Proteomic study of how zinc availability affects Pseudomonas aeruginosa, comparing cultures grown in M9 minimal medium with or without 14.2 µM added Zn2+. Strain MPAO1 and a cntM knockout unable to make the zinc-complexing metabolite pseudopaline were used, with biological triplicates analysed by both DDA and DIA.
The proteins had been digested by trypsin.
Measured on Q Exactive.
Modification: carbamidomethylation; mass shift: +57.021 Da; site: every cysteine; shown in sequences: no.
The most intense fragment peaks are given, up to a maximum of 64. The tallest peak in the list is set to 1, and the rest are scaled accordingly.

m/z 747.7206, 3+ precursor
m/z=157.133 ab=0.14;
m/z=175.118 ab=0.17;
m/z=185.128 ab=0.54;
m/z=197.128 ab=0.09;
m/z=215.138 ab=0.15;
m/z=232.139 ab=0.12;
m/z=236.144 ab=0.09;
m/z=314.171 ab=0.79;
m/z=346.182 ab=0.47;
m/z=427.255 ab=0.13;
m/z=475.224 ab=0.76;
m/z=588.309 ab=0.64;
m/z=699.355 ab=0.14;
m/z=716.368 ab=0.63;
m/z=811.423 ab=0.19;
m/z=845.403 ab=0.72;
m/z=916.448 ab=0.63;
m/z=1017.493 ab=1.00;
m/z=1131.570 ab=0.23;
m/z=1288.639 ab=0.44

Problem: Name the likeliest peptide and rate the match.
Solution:
1. IAELAGQQAAGTLTAEQLENGR | secure, 99%

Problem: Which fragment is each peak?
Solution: y9 (1017.493), b3 (314.171), y4 (475.224), y7 (845.403), y5 (588.309), y6 (716.368), y8 (916.448), b2 (185.128), y3 (346.182), y12 (1288.639), b8 (811.423), y1 (175.118), int. TL (215.138), a2 (157.133), b4 (427.255), y2 (232.139), int. TL-H2O (197.128)

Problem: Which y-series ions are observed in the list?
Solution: y1, y2, y3, y4, y5, y6, y7, y8, y9 and y12.

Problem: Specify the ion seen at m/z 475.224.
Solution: The ion observed at m/z 475.224 is y4. It represents the last 4 residues (ENGR), charge 1+.